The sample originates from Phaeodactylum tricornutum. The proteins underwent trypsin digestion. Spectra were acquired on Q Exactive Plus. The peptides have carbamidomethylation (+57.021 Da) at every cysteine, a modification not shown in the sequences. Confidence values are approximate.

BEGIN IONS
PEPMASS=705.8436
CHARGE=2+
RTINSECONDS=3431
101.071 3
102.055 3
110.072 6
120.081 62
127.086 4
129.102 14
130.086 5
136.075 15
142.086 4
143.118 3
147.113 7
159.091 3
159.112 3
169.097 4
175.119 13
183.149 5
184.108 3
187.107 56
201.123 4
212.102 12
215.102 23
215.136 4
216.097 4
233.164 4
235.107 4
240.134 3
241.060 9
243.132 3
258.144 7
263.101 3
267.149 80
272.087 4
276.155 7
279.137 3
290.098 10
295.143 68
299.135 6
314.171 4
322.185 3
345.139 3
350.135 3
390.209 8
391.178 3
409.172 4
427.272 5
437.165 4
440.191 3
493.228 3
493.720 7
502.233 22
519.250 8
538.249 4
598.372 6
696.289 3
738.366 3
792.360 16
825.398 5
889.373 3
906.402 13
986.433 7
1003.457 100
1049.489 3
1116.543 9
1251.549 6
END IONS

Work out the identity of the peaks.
{"175.119": "y1 +R", "390.209": "y3 +TN", "519.250": "y4 +E", "792.360": "y6 +SW", "906.402": "y7 +N", "1003.457": "y8 +P", "502.233": "y8^2", "1116.543": "y9 +I", "295.143": "b2 +FF", "889.373": "y7-NH3", "986.433": "y8-NH3", "493.228": "y8-H2O^2", "493.720": "y8-NH3^2", "267.149": "a2", "184.108": "internal PN-CO", "212.102": "internal PN", "216.097": "internal TN", "299.135": "internal PNS", "345.139": "internal ETN", "102.055": "imm(E)", "120.081": "imm(F)", "159.091": "imm(W)"}

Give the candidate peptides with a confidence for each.
FFIPNSWETNR (99%)
Probable co-eluting peptide: DVVSSDFISDSHSSIFDEK, charge 3, m/z 705.32; its peaks: y1 147.113, b2 215.102, y2 276.155, b3 314.171, y4 538.249, y6 738.366, y7 825.398, y9 1049.489, y11 1251.549